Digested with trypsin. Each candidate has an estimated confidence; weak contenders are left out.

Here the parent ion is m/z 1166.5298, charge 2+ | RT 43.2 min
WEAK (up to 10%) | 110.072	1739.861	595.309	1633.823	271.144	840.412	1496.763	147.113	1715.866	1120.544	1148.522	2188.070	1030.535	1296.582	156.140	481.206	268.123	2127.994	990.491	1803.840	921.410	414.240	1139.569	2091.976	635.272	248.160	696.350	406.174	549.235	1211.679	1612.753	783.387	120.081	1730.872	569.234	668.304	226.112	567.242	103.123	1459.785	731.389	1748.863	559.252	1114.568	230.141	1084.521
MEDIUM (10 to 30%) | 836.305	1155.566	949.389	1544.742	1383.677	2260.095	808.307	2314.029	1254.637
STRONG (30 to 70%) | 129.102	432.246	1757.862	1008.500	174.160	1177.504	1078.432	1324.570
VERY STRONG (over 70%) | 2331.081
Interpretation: [-17.0265]-QVEDEDHLEVFPAGSTYPSTK
Confidence: 99%
Other candidates: none found
PTMs: cyclisation to pyroglutamate on the N-terminus
Elemental formula: C103H150N24O38
Calculated mass: 2331.0543 Da
Precursor error: -4.0 ppm
Explained intensity: 53%
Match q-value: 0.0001
Assignments: 110.072 is immonium H | 120.081 is immonium F | 129.102 is y1-H2O | 147.113 is y1 | 248.160 is y2 | 432.246 is y4 | 595.309 is y5 | 696.350 is y6 | 783.387 is y7 | 808.307 is a7 | 836.305 is b7 | 840.412 is y8 | 949.389 is b8 | 990.491 is y10-H2O | 1008.500 is y10 | 1078.432 is b9 | 1155.566 is y11 | 1177.504 is b10 | 1254.637 is y12 | 1296.582 is a11 | 1324.570 is b11 | 1383.677 is y13 | 1496.763 is y14 | 1633.823 is y15 | 1748.863 is y16